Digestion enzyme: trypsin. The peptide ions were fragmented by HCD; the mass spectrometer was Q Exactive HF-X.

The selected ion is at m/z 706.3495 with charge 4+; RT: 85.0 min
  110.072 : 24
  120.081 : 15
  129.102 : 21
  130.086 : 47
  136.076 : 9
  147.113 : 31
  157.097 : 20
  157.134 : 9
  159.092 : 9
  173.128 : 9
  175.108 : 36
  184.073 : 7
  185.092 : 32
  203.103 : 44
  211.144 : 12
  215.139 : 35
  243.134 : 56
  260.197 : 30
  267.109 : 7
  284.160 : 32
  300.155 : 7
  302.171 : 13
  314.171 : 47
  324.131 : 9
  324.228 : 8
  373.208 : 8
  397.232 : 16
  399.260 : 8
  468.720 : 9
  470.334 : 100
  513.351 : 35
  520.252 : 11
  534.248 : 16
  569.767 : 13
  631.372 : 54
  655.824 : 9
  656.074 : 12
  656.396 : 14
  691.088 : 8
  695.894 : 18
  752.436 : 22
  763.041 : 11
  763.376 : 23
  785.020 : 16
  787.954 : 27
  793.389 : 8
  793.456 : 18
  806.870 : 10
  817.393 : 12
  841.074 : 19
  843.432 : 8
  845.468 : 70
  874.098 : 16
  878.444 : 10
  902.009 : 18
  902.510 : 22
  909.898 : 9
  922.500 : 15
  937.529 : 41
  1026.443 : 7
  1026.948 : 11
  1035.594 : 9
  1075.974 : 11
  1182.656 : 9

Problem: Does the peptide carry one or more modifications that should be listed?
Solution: Yes, as follows: carbamidomethylation on C13.

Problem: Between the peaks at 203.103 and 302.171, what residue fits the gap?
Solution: The gap equals 99.068 and corresponds to valine (V), which has a residue mass of 99.068.

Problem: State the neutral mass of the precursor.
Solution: In daltons, 2821.369, from (m/z − 1.00728) × 4.

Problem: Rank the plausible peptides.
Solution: TTVAYHEAGHAVC(cam)GWFLEHADPLLK - almost certain, 99%

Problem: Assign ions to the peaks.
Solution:
immonium H 110.072
immonium F 120.081
y1-H2O 129.102
y1-NH3 130.086
immonium Y 136.076
y1 147.113
immonium W 159.092
a2 175.108
b2-H2O 185.092
b2 203.103
PL internal 211.144
LE-CO internal 215.139
LE internal 243.134
y2 260.197
HE internal 267.109
b3-H2O 284.160
b3 302.171
HAD internal 324.131
PLL internal 324.228
b4 373.208
y7 2+ 397.232
y4 470.334
b10 2+ 534.248
b11 2+ 569.767
y23 4+ 655.824
y23 4+ 13C 656.074
y6 656.396
y20 3+ 763.041
y20 3+ 13C 763.376
b21 3+ 785.020
y13 2+ 793.389
y7 793.456
y21 3+ 817.393
y22 3+ 841.074
y23 3+ 874.098
y15 2+ 878.444
y8 922.500
y10 1182.656